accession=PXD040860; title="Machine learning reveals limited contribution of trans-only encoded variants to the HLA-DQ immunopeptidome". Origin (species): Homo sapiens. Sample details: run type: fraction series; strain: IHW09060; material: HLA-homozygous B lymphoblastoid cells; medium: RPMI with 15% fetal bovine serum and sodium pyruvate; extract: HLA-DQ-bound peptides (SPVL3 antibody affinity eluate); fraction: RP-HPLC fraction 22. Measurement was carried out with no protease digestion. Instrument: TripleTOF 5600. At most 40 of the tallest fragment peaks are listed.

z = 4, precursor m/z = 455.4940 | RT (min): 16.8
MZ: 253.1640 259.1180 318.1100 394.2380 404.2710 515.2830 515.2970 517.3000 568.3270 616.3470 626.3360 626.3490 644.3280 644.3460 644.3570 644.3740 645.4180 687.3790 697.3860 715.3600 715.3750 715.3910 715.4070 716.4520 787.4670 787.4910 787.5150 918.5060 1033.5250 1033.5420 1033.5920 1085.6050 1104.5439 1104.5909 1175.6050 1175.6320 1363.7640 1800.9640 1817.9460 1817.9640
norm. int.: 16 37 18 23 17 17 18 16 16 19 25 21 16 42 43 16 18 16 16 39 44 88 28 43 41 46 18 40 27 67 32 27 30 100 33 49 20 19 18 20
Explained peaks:
404.2710	y3
645.4180	y5
716.4520	y6
787.4670	y7
394.2380	y7(2+)
918.5060	y8
1033.5420	y9
1104.5909	y10
1175.6320	y11
644.3460	b5
715.3910	b6
253.1640	b2-NH3
626.3360	b5-H2O
697.3860	b6-H2O
318.1100	int. ADM
Match: LRSWTAADMAAQITKR
Est. probability: 0.99
PTMs: none; Molecular formula: C78H131N25O23S; Residues the ladder does not order: L1-T5, Q12-I13, T14-R16